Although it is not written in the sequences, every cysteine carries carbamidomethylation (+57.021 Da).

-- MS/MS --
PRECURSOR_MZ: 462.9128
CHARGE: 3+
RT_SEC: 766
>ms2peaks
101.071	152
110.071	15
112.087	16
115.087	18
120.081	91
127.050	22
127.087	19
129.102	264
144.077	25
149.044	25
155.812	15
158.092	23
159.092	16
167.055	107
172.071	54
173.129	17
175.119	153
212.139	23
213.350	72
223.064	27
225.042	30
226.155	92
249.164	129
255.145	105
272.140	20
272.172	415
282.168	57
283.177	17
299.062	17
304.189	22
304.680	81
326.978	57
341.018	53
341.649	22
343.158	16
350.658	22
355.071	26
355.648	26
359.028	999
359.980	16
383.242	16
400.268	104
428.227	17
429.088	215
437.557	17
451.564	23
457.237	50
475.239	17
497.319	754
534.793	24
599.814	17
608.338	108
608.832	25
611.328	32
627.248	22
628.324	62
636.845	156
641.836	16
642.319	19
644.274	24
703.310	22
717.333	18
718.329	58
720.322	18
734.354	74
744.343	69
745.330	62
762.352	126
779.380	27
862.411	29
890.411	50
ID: NGFREGTQPKPR
Probability: 99%
Modifications: none | Error: +0.1 ppm | Intensity explained: 55% | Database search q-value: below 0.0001 | Protein match: Ribosomal protein L37 (DPMN_084408, A0A9D3YDS1) | Observed mass: 1385.717 Da | Order taken from the database: E5-T7
Peak annotations:
497.319: y4
272.172: y2
636.845: y11^2
175.119: y1
101.071: imm Q
249.164: y4^2
762.352: b7
608.338: y10^2
255.145: y2-NH3
400.268: y3
226.155: internal-PK
120.081: imm F
304.680: y5-NH3^2
734.354: a7
744.343: b7-H2O
628.324: y11-NH3^2
745.330: b7-NH3
172.071: b2
890.411: b8
457.237: prec-NH3^3
862.411: a8
144.077: a2
534.793: y9^2
644.274: b6-NH3
158.092: y1-NH3
599.814: y10-NH3^2
475.239: b4
383.242: y3-NH3
112.087: imm R-NH3

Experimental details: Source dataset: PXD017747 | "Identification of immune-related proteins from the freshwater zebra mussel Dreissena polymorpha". The biological source of the sample is Dreissena polymorpha. Proteolysis: trypsin. The instrument was Q Exactive HF.